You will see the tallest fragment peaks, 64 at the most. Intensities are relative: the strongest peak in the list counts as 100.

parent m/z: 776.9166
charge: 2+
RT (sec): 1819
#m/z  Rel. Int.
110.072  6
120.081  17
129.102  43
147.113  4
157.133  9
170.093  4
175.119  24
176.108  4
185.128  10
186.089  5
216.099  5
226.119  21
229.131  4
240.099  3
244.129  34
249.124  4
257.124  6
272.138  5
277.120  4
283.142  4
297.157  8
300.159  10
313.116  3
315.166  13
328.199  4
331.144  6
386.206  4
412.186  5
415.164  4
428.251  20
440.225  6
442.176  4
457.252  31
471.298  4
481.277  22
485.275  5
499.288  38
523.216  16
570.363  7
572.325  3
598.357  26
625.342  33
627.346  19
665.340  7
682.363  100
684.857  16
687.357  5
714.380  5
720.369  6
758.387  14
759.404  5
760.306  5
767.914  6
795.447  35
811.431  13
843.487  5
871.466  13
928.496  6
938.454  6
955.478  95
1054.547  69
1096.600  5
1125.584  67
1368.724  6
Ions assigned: 175.119: y1; 457.252: y4; 625.342: y6; 682.363: y7; 795.447: y8; 955.478: y9; 1054.547: y10; 1125.584: y11; 627.346: y12^2; 684.857: y13^2; 720.369: y14^2; 185.128: b2; 300.159: b3; 428.251: b4; 499.288: b5; 598.357: b6; 758.387: b7; 871.466: b8; 928.496: b9; 272.138: y2-NH3; 440.225: y4-NH3; 665.340: y7-NH3; 938.454: y9-NH3; 481.277: b5-H2O; 157.133: a2; 570.363: a6; 767.914: prec-H2O^2; 186.089: internal-AN; 226.119: internal-GPA; 244.129: internal-DK; 283.142: internal-PAN; 315.166: internal-ADK; 331.144: internal-AVC(+57.02); 386.206: internal-ADKA
Peptide call: LADKAVC(+57.02)IGPAPANR
Confidence in the match: 99%
PTMs: carbamidomethylation on C7; Elemental formula: C66H113N21O20S; Measured neutral mass: 1551.819 Da; Stretches of unproven order: P10-A11, P12-N14

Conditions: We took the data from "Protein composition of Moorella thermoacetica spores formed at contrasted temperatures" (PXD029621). The material is from Moorella thermoacetica ATCC 39073. Experimental condition: strain: ATCC 39073; material: spores; treatment: sporulation at 55 °C; medium: meat liver agar; extract: total spore protein extract. Protein cleavage by trypsin. Precursors were fragmented using HCD; instrument: Exactive Plus.